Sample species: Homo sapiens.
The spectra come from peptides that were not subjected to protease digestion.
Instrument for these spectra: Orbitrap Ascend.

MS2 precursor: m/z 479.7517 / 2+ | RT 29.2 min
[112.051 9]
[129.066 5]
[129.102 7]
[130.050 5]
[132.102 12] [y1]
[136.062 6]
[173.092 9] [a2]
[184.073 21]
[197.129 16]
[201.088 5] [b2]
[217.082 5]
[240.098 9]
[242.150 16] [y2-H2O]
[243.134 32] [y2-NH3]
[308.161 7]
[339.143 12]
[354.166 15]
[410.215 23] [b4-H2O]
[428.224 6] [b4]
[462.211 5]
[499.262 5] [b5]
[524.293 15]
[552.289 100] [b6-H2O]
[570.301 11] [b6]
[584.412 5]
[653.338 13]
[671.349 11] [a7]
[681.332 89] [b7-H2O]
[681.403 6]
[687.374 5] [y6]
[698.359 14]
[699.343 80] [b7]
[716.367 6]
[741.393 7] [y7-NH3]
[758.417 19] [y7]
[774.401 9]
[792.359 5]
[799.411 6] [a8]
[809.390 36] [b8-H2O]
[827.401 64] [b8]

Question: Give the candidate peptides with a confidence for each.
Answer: EAARAAEQL
Match probability: 0.99

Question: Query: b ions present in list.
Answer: b2, b4, b5, b6, b7 and b8.

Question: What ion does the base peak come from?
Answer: The ion at m/z 552.289 is b6-H2O, corresponding to the first 6 residues (EAARAA), charge 1+ after loss of water.

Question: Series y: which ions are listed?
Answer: y1, y6 and y7.

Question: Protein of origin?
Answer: HLA class I histocompatibility antigen, C alpha chain (HLA-C, P10321), residues 172 to 180.